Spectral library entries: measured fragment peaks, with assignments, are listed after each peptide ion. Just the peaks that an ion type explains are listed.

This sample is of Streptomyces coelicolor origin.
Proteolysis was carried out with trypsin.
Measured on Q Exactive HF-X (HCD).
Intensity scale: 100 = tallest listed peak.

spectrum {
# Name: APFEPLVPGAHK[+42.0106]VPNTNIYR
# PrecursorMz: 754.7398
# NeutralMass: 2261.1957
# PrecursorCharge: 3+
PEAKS
102.055	7 = imm(E)
110.071	30 = imm(H)
120.081	53 = imm(F)
126.091	43 = imm(K(ac)-NH3)
136.076	32 = imm(Y)
141.102	46 = a2
143.118	13 = imm(K(ac))
169.097	48 = b2
175.119	18 = y1
183.149	17 = int(PL-CO)
211.144	46 = int(PL)
217.133	32 = int(PF-CO)
245.128	33 = int(PF)
249.123	8 = int(FE-CO)
277.119	10 = int(FE)
298.154	11 = b3-H2O
308.172	6 = int(HK[+42.0106])
310.212	18 = int(PLV)
316.165	27 = b3
363.176	8 = int(PGAH)
374.170	39 = int(PFE)
417.213	14 = a4
445.208	40 = b4
533.283	19 = int(PGAHK[+42.0106])
632.351	30 = int(PGAHK[+42.0106]V)
642.349	11 = y10++
655.339	11 = b6
745.891	7 = y13-H2O++
804.435	17 = y14++
877.452	100 = y7
909.505	46 = y16++
965.021	7 = y17-H2O++
965.526	10 = y17-H2O++ isotope
976.520	34 = y8
1146.629	19 = y9
1283.686	8 = y10
1508.801	31 = y13
}
Certainty: 99%

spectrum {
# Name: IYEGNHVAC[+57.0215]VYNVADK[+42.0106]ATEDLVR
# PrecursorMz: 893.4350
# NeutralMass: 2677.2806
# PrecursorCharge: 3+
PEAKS
126.091	100 = imm(K(ac)-NH3)
136.076	64 = imm(Y)
143.118	12 = imm(K(ac))
175.119	43 = y1
185.165	14 = int(LV-CO)
213.159	9 = int(LV)
242.150	8 = int(K[+42.0106]A)
249.159	20 = a2
274.187	12 = y2
277.156	9 = b2
278.113	17 = int(YN)
286.138	7 = int(DK[+42.0106])
357.176	13 = int(ADK[+42.0106])
387.271	21 = y3
502.300	14 = y4
572.263	8 = b10++
631.343	16 = y5
714.313	8 = b6
732.388	52 = y6
760.353	8 = b13++
785.407	9 = y7-H2O
803.425	59 = y7
813.392	14 = b7
884.428	16 = b8
973.531	30 = y8
1044.455	17 = b9
1088.559	46 = y9
1143.525	23 = b10
1159.594	62 = y10
1258.660	10 = y11
1306.588	8 = b11
1307.583	12 = b11 isotope
1372.708	9 = y12
1420.633	9 = b12
}
Certainty: 99%

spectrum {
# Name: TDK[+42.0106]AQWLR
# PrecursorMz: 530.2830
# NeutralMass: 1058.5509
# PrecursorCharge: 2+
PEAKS
101.071	8 = imm(Q)
112.087	5 = imm(R-NH3)
126.091	100 = imm(K(ac)-NH3)
143.118	11 = imm(K(ac))
158.093	10 = y1-NH3
159.092	6 = imm(W)
175.119	43 = y1
189.087	12 = a2
217.081	12 = b2
288.202	11 = y2
369.176	8 = b3-H2O
387.189	14 = b3
474.282	20 = y3
585.315	7 = y4-NH3
602.341	29 = y4
673.378	55 = y5
843.485	27 = y6
958.508	10 = y7
}
Certainty: 99%

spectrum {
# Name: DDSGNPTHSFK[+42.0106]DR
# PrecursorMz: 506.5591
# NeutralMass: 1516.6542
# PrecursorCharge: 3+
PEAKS
110.072	61 = imm(H)
120.081	8 = imm(F)
126.091	25 = imm(K(ac)-NH3)
145.061	10 = int(SG)
171.112	16 = int(PT-CO)
172.072	9 = int(GN)
175.119	57 = y1
199.107	29 = int(PT)
203.066	100 = a2
231.061	87 = b2
239.114	8 = int(TH)
259.104	16 = int(SGN)
269.124	7 = int(GNP)
290.147	7 = y2
300.083	10 = b3-H2O
357.105	7 = b4-H2O
407.204	18 = y6-H2O++
416.209	56 = y6++
457.728	10 = y7-H2O++
460.253	19 = y3
466.733	20 = y7++
515.259	95 = y8++
572.279	7 = y9++
572.781	8 = y9++ isotope
592.283	8 = y10-NH3++
600.795	20 = y10++
607.320	32 = y4
635.303	9 = y11-H2O++
644.308	34 = y11++
694.352	100 = y5
831.411	63 = y6
932.457	24 = y7
1029.515	27 = y8
}
Certainty: 99%

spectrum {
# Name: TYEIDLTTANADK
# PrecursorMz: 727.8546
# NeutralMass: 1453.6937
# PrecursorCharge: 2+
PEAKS
102.055	3 = imm(E)
129.102	6 = y1-H2O
136.076	13 = imm(Y)
147.113	4 = y1
197.128	3 = int(LT-H2O)
201.123	6 = int(ID-CO)
215.138	8 = int(LT)
229.116	3 = int(ID)
237.123	100 = a2
243.133	8 = int(EI)
262.140	4 = y2
265.118	43 = b2
293.112	7 = int(YE)
333.176	5 = y3
376.150	2 = b3-H2O
394.160	23 = b3
430.190	3 = y4-NH3
447.219	11 = y4
518.258	10 = y5
619.306	14 = y6
720.352	19 = y7
833.438	12 = y8
930.459	2 = y9-H2O
948.461	27 = y9
1061.546	15 = y10
1172.579	3 = y11-H2O
1190.589	15 = y11
}
Certainty: 99%